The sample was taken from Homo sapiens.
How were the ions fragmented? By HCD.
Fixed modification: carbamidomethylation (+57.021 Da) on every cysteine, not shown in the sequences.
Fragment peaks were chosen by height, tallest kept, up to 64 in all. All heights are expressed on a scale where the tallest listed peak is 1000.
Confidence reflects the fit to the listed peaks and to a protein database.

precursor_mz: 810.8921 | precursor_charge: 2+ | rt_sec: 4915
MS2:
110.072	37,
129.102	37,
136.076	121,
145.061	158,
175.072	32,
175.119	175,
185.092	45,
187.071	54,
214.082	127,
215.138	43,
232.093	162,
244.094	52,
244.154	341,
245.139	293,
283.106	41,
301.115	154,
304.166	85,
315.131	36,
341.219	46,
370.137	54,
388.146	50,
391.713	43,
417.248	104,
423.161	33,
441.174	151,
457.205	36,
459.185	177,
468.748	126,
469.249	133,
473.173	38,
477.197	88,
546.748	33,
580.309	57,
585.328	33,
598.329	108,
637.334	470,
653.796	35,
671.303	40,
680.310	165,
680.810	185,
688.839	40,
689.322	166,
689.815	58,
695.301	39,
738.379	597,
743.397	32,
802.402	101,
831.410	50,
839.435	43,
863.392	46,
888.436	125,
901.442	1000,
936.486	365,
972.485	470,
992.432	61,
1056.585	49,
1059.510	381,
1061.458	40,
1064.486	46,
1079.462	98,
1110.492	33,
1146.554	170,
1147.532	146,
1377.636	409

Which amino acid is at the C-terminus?
Arginine (R)

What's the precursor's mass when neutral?
1619.770 Da; that is (m/z − 1.00728) times 2.

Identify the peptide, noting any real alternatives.
SRSGSSSAYTGYIER
Probability: 90%
Close rivals: none found

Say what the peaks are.
175.119 y1 +R; 304.166 y2 +E; 417.248 y3 +I; 580.309 y4 +Y; 637.334 y5 +G; 738.379 y6 +T; 901.442 y7 +Y; 972.485 y8 +A; 1059.510 y9 +S; 1146.554 y10 +S; 1377.636 y13 +SGS; 689.322 y13^2; 680.310 y13-18^2; 680.810 y13-17^2; 145.061 int SG; 175.072 int SS; 214.082 int SGS-18; 232.093 int SGS; 136.076 Y immonium
Apparently also in the isolation window: PAGPAGDEPAESPSETPGPSPAGPTR/3 at m/z 810.38, with 695.301 b8; 839.435 y9; 863.392 b10; 992.432 b11; 1079.462 b12